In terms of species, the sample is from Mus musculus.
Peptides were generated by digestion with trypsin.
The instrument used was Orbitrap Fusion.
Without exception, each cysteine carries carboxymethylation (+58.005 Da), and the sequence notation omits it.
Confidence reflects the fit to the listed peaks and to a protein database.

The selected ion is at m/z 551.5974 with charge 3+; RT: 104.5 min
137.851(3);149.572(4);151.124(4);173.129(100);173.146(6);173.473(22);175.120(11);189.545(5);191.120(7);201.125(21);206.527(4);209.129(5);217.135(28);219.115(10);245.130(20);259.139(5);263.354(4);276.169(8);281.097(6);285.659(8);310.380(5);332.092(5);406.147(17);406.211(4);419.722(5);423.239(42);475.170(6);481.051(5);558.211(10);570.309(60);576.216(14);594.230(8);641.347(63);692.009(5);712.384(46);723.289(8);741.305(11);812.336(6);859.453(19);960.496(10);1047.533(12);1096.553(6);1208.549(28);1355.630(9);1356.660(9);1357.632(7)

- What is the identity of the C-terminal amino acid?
  Arginine (R).

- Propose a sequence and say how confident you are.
  TVPFCSTFAAFFTR - very strong

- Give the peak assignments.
  y1 = 175.120; y2 = 276.169; y3 = 423.239; y4 = 570.309; y4²⁺ = 285.659; y5 = 641.347; y6 = 712.384; y7 = 859.453; y8 = 960.496; y9 = 1047.533; y10 = 1208.549; y11 = 1355.630; b2 = 201.125; y2-NH3 = 259.139; y3-NH3 = 406.211; a2 = 173.129; int(FA-CO) = 191.120; int(PF-CO) = 217.135; int(FA) = 219.115; int(PF) = 245.130; int(PFC) = 406.147; int(PFCST) = 594.230

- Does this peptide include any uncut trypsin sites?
  Count: 0.

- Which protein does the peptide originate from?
  Transketolase (Tkt, P40142), residues 382 to 395.

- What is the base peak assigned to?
  What appears at m/z 173.129 is a2, namely the first 2 residues (TV), charge 1+, minus CO.

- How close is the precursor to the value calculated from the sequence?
  Calculated m/z 551.5974 implies an error of -0.1 ppm.